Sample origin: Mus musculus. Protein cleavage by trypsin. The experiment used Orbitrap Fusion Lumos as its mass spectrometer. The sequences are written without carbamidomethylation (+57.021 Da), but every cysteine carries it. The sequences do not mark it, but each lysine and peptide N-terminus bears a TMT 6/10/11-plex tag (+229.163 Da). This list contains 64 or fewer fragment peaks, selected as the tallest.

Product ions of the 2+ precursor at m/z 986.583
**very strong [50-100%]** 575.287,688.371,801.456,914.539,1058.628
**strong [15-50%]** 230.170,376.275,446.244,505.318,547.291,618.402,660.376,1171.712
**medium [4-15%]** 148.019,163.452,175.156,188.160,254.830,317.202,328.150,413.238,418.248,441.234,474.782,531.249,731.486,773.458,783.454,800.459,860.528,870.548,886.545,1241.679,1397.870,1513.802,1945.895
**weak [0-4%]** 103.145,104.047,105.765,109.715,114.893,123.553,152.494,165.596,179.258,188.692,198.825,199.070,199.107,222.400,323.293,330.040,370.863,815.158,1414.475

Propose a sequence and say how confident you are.
SEEILIPTEIIEK
Estimated probability: 0.99

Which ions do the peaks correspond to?
int PT (199.11), tag ion (230.17), b1 (317.20), int PTE (328.15), y1 (376.28), a2 (418.25), int IPTE (441.23), b2 (446.24), y2 (505.32), a3 (547.29), b3 (575.29), y3 (618.40), a4 (660.38), b4 (688.37), y4 (731.49), a5 (773.46), b5 (801.46), y5 (860.53), a6 (886.55), b6 (914.54), y7 (1058.63), y8 (1171.71), b9 (1241.68), y10 (1397.87)

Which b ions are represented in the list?
b1, b2, b3, b4, b5, b6 and b9.

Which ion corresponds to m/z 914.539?
The signal at m/z 914.539 is annotated b6: the first 6 residues (SEEILI), charge 1+.